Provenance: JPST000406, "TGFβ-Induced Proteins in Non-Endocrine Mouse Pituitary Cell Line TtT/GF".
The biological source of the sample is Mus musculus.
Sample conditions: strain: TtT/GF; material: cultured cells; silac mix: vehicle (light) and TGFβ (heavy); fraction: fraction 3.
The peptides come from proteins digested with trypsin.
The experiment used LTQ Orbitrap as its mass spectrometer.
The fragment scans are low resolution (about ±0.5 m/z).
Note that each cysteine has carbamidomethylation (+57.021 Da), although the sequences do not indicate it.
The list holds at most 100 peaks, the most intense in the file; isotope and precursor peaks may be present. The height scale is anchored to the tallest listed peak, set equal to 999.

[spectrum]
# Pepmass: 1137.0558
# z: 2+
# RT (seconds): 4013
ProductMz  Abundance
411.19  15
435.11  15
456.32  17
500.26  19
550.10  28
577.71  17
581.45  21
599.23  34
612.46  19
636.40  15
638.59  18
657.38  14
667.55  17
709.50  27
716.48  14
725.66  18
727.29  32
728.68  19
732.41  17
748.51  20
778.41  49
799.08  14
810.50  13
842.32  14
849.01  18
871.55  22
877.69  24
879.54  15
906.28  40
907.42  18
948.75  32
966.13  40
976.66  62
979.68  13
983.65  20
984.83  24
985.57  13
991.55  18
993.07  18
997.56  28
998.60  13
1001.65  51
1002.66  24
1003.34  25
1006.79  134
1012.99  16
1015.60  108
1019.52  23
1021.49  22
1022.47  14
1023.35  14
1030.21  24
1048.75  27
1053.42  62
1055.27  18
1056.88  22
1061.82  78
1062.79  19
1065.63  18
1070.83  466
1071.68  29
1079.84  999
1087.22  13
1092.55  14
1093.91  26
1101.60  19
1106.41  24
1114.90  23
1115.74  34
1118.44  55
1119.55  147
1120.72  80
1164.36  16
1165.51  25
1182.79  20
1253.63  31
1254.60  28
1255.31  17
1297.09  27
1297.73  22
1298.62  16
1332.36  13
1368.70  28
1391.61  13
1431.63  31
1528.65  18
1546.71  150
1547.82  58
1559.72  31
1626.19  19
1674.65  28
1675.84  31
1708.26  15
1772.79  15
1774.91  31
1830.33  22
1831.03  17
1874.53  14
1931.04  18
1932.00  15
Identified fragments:
- b7, 599.23
- y7, 727.29
- b10, 906.28
- b10 isotope, 907.42
- b20-H2O^2 or b20-NH3^2, 1006.79
- b20^2, 1015.60
- b11, 1019.52
- b21^2, 1079.84
- b12-NH3, 1165.51
- b14, 1431.63
- b15, 1546.71
- b15 isotope, 1547.82
- y15, 1674.65
- y15 isotope, 1675.84
- b17, 1772.79
Top candidate: GVNTGAVGSYIYDK[Label:13C(6)]DPEGTVQP
P(correct): 99%
Share of listed intensity explained: 40%; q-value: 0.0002; Protein: Cysteine-rich protein 2 (Crip2, Q9DCT8); Order taken from the database: G1-V7, G8-Y10, Y12-K14, P16-E17, G18-V20